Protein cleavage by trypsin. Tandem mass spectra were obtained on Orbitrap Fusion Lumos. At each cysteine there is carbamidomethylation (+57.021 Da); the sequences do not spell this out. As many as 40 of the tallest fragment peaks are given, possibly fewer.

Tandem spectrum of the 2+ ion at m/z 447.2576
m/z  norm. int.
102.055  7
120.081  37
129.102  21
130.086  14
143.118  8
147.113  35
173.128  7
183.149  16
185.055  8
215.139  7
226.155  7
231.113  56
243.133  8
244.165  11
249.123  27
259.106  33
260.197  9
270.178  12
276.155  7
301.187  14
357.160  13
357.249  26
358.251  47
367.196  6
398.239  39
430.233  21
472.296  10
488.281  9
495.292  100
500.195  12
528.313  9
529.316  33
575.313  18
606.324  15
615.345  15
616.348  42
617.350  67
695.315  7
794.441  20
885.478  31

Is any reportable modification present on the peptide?
The answer is no.

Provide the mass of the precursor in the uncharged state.
The m/z less the proton mass (1.00728), all multiplied by 2, is 892.501 Da.

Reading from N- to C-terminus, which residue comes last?
Lysine [K].

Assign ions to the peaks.
147.113 is y1, 301.187 is y3, 398.239 is y4, 495.292 is y5, 794.441 is y8, 270.178 is b3, 130.086 is y1-17, 606.324 is y6-18, 575.313 is b6-18, 129.102 is a2, 102.055 is imm E

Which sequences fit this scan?
VGLEPPPGK (98%)

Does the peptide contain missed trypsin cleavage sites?
Missed sites: 0.

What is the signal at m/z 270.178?
The ion b3 accounts for m/z 270.178: the first 3 residues (VGL), charge 1+.